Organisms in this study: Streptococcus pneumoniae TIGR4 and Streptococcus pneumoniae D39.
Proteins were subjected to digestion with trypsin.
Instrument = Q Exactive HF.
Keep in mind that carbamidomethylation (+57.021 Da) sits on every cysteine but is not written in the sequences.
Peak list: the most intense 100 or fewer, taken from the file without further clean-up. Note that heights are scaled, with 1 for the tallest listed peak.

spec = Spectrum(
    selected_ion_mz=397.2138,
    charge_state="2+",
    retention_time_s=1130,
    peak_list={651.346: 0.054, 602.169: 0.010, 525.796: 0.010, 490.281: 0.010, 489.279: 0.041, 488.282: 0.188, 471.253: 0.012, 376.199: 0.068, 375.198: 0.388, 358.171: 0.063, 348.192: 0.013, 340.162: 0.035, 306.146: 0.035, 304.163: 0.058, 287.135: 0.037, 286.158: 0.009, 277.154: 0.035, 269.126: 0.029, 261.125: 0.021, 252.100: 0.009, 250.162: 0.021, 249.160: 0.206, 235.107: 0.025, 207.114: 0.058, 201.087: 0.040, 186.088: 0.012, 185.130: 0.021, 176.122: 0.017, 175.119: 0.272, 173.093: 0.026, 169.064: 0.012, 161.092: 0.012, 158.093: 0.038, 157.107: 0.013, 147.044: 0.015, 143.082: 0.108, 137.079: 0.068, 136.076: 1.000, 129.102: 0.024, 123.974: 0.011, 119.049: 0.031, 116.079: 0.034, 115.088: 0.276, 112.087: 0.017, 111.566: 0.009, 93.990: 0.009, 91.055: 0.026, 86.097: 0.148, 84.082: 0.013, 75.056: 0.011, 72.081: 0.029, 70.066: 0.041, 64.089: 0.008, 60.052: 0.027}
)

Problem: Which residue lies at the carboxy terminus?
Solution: Arginine, i.e. R.

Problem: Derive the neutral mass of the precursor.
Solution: With 1.00728 as the proton mass, (m/z − 1.00728) × 2 = 792.413 Da.

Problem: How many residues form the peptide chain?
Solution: 7 amino acid residues.

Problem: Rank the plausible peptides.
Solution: AAYIAER 0.99

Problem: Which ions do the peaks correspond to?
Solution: y1+ 175.119, y2+ 304.163, y3+ 375.198, y4+ 488.282, y5+ 651.346, b2+ 143.082, b3+ 306.146, y1-H2O+ 157.107, y1-NH3+ 158.093, y2-NH3+ 287.135, y3-NH3+ 358.171, y4-NH3+ 471.253, a2+ 115.088, internal AE-CO 173.093, internal IA 185.130, internal AE 201.087, internal AY-CO 207.114, internal AY 235.107, internal YI-CO 249.160, internal YI 277.154, internal AYI 348.192, Imm-L/I 86.097, Imm-R-NH3 112.087, Imm-Y 136.076, Imm-Y M+1 137.079, y1+ M+1 176.122, internal YI-CO M+1 250.162, y3+ M+1 376.199

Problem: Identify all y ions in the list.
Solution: y1, y2, y3, y4 and y5.

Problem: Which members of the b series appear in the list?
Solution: b2 and b3.

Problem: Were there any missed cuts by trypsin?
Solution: None present.